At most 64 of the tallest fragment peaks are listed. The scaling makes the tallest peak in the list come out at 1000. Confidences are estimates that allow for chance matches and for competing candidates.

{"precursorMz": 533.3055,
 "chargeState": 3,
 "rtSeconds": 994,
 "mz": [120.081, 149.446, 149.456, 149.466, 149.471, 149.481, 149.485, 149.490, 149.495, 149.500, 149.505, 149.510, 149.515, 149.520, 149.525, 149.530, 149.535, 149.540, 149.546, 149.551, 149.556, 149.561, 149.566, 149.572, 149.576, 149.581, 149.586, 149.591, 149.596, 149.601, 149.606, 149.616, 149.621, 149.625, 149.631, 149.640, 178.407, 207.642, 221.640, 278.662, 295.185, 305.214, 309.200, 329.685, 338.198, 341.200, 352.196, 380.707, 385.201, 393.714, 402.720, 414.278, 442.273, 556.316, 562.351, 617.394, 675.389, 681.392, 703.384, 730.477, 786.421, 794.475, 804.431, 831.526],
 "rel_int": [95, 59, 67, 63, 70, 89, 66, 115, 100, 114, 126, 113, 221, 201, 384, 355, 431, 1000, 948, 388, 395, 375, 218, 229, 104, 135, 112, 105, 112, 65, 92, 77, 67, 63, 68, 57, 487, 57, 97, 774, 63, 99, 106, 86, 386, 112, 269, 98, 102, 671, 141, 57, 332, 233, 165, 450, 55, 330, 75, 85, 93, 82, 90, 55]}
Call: (tmtpro)-HNFTIM(ox)T(-h2o)K(tmtpro)
Confidence: 90%
Modifications: a TMTpro tag on the N-terminus, oxidation on M6, dehydration on T7 and a TMTpro tag on K8; Theoretical neutral mass: 1596.8943 Da; Precursor mass error: +0.2 ppm; Share of listed intensity explained: 33%; Cleavages seen: 5 of 7; From protein: Calcium-binding protein 39 (CAB39, Q9Y376); Protein positions: 241-248; Protein's organism: Homo sapiens; Neutral mass: 1596.895 Da
Interpreted peaks: 120.081 -> imm F | 221.640 -> b1 2+ | 278.662 -> b2 2+ | 305.214 -> intact tag | 309.200 -> y3-CH4SO 2+ | 341.200 -> y3 2+ | 352.196 -> b3 2+ | 393.714 -> b4-H2O 2+ | 402.720 -> b4 2+ | 414.278 -> a1 | 442.273 -> b1 | 556.316 -> b2 | 617.394 -> y3-CH4SO | 675.389 -> a3 | 681.392 -> y3 | 703.384 -> b3 | 730.477 -> y4-CH4SO | 786.421 -> b4-H2O | 794.475 -> y4 | 804.431 -> b4 | 831.526 -> y5-CH4SO

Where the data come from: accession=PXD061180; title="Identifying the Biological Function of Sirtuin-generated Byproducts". The sample under study is from Homo sapiens. Sample conditions: strain: HCT116; material: cell lysate; extract: soluble fraction after 48-58 °C heat gradient; multiplexed treatments: water control, O-acetyl-ADP-ribose, ADP-ribose, nicotinamide, NAD, AMP (1 mM each). Enzyme used for proteolysis: trypsin. The mass spectrometer used was Orbitrap Fusion Lumos, with HCD as the fragmentation method.